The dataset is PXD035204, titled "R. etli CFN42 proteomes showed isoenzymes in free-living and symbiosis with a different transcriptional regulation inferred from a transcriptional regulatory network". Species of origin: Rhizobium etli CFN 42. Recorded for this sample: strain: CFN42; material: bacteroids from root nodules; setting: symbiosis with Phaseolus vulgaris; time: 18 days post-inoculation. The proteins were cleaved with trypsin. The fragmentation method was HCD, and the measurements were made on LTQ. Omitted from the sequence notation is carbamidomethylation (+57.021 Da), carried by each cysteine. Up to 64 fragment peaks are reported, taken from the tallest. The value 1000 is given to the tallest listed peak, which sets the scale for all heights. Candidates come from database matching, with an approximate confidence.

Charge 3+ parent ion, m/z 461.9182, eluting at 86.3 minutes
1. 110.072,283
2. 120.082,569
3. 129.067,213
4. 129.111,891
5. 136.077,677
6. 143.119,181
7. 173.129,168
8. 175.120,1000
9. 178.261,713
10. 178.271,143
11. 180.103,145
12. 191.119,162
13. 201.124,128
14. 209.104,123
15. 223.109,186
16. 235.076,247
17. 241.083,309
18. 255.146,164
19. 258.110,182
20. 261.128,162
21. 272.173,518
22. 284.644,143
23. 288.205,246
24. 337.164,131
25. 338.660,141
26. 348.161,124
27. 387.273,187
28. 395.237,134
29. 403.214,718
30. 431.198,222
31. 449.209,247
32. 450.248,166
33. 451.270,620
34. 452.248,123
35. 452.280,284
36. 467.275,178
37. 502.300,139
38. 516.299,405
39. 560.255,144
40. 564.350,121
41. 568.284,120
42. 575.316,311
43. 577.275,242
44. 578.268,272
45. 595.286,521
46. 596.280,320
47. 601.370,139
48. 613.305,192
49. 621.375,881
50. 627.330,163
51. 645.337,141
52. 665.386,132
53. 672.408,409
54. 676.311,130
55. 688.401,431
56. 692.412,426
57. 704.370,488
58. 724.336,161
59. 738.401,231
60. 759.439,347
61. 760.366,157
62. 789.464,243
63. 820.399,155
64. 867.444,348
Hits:
* AEGHSLPAGLYIR (confidence 99%)
Mods: none | Matched intensity: 31% | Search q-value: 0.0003 | Organism: Rhizobium etli | Neutral mass: 1382.733 Da | Residues the ladder does not order: A1-G3, H4-L6
Marked peaks:
y(1) 175.120
y(5) 621.375
imm(Y) 136.077
y(3) 451.270
b(6) 595.286
y(6) 692.412
imm(H) 110.072
y(2) 288.205
y(7) 789.464
b(6)-H2O 577.275
b(3) 258.110
b(9) 820.399
y(7)++ 395.237
y(4) 564.350